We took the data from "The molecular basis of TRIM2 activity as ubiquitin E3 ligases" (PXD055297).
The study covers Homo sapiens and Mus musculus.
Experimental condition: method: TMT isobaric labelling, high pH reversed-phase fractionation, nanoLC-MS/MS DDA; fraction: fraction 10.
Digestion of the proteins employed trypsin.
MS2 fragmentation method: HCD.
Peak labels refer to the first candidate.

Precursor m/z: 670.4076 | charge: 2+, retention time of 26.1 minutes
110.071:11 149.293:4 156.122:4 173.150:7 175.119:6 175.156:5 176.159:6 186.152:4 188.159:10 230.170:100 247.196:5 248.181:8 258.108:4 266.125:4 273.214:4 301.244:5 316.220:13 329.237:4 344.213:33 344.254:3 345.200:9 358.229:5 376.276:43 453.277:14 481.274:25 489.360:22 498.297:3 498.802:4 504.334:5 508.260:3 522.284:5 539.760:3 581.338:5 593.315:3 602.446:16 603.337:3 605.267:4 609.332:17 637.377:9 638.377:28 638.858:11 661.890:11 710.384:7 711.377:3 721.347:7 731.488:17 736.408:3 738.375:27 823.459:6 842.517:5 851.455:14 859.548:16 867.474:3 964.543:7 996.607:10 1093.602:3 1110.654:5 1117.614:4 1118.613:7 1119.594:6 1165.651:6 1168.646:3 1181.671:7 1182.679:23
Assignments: y1 = 376.276, y2 = 489.360, y3 = 602.446, y4 = 731.488, y5 = 859.548, y6 = 996.607, y6²⁺ = 498.802, b1 = 344.213, b2 = 481.274, b3 = 609.332, b4 = 738.375, b5 = 851.455, b6 = 964.543, y5-NH3 = 842.517, b4-NH3 = 721.347, a1 = 316.220, a2 = 453.277, a3 = 581.338, a4 = 710.384, a5 = 823.459, p-NH3²⁺ = 661.890, internal QE = 258.108, internal HQ = 266.125, imm(H) = 110.071, tag ion = 230.170
Shortlist:
  (tmt)-NHQEILK(tmt) [99%]
PTMs: a TMT 6/10/11-plex tag on the N-terminus and a TMT 6/10/11-plex tag on K7; Chemical formula: C54[13C]8H104N14[15N]2O16; Calculated mass: 1338.8025 Da; Precursor error: -1.4 ppm; Backbone bonds with an ion: 6 of 6; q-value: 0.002